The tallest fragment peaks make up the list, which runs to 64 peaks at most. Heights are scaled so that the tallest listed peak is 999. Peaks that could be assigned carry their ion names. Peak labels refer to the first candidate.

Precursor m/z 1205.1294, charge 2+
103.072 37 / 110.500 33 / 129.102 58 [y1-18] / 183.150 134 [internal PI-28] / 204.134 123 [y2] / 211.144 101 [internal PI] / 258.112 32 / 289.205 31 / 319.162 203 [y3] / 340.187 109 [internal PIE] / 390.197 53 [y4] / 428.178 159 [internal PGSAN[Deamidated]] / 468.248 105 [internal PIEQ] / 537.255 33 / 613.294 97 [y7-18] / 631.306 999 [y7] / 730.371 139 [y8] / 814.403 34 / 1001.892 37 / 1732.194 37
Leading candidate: LSPIEQSSTAGPVDVVVVPGSAN[Deamidated]GK (confidence 60%)
Precursor neutral mass: 2408.244 Da

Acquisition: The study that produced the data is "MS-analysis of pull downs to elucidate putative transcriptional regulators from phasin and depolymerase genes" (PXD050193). organism=Cupriavidus necator H16. Biotinylated promoter DNA on streptavidin magnetic beads pulled down proteins from French-press lysates. Eluates were separated by SDS-PAGE, then in-gel reduced, alkylated and trypsin-digested, and desalted on C18 StageTips. Analysis used a 50 cm C18 nanoLC column on a Q Exactive HF, DDA top10 HCD. Sample conditions: strain: Re2058/pCB113 (derived from H16); material: promoter pull-down eluate from crude protein extract; medium: mineral salts medium with canola oil and urea; treatment: promoter DNA pull-down. Peptides were produced with trypsin as the protease. Source instrument: Q Exactive HF. The software merged each recognised isotope cluster into one peak at charge 1.